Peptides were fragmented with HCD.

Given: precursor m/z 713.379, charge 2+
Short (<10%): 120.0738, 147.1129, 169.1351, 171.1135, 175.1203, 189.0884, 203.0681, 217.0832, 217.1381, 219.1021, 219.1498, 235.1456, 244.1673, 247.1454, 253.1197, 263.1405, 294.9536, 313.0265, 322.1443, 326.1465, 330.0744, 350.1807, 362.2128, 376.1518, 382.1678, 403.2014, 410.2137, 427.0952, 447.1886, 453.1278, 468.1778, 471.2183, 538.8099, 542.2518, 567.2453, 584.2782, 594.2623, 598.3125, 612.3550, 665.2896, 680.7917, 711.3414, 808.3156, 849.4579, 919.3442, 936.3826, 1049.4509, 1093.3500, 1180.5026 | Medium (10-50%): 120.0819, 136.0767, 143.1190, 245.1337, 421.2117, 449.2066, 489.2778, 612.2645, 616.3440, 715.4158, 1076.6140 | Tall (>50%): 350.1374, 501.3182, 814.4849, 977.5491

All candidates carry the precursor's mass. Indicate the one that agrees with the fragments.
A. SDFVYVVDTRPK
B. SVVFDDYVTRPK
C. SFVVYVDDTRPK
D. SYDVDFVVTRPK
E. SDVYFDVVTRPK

A - SDFVYVVDTRPK.

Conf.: secure
Peaks accounted for: 120.0819 is immonium F, 136.0767 is immonium Y, 147.1129 is y1, 189.0884 is int DT-CO, 203.0681 is b2, 217.0832 is int DT, 219.1498 is int FV-CO, 235.1456 is int VY-CO, 244.1673 is y2, 247.1454 is int FV, 263.1405 is int VY, 322.1443 is a3, 350.1374 is b3, 362.2128 is int VYV, 410.2137 is int FVY, 421.2117 is a4, 449.2066 is b4, 489.2778 is y8++, 501.3182 is y4, 538.8099 is y9++, 594.2623 is b5-H2O, 616.3440 is y5, 711.3414 is b6, 715.4158 is y6, 814.4849 is y7, 977.5491 is y8, 1076.6140 is y9